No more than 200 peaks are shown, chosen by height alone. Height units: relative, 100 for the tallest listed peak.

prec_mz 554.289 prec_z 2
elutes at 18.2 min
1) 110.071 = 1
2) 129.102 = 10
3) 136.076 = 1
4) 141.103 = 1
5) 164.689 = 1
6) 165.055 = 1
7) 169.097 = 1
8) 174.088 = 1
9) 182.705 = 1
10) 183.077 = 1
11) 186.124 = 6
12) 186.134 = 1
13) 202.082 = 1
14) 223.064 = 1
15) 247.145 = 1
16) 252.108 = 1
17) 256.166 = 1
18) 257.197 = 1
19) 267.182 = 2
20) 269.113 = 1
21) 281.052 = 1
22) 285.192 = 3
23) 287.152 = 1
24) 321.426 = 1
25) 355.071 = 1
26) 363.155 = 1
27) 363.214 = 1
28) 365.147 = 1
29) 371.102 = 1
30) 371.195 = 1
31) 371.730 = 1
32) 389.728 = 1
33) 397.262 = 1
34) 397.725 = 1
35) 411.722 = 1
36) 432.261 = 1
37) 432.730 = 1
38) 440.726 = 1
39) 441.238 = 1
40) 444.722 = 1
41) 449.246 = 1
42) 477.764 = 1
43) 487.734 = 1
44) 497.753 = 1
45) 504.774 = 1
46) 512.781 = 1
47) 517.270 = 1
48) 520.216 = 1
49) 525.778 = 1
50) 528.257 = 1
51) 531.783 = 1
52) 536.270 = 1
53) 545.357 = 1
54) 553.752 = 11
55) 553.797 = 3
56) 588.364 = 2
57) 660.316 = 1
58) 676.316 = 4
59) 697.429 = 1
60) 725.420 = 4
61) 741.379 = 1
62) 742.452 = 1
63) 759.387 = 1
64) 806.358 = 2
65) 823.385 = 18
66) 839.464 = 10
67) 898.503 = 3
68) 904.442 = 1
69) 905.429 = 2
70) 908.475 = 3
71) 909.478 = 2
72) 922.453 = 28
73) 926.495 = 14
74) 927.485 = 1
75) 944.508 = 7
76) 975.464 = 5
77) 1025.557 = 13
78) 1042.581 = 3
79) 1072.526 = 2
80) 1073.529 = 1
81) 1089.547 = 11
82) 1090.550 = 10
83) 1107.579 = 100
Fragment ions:
immonium H 110.07
immonium Y 136.08
b2-NH3+ 169.10
b2+ 186.12
a3+ 257.20
b3-H2O+ 267.18
y2+ 269.11
b3+ 285.19
b6++ 363.21
y3-H2O+ 365.15
b7-NH3++ 411.72
b4+ 432.26
internal FRH 441.24
y8-NH3++ 517.27
y4+ 520.22
y8++ 525.78
b5+ 588.36
y5+ 676.32
a6+ 697.43
b6+ 725.42
y6-NH3+ 806.36
y6+ 823.39
b7+ 839.46
a8+ 898.50
y7-H2O+ 904.44
y7-NH3+ 905.43
y7+ 922.45
b8+ 926.50
Call: GKVFRHNSY
Match confidence: 0.99
Other possibilities: none found
Theoretical neutral mass: 1106.5621 Da; Matched intensity: 35%; Observed mass: 1106.563 Da; Residues whose order the peaks leave open: none

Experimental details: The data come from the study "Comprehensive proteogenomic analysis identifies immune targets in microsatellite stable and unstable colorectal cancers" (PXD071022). Sample organism: Homo sapiens. Sample details: material: primary tumor tissue (colon); clinical group: colorectal adenocarcinoma; extract: HLA class I peptides (W6/32 immunoprecipitation). Which protease was used? None; the peptides were measured undigested. Instrument for these spectra: Orbitrap Ascend.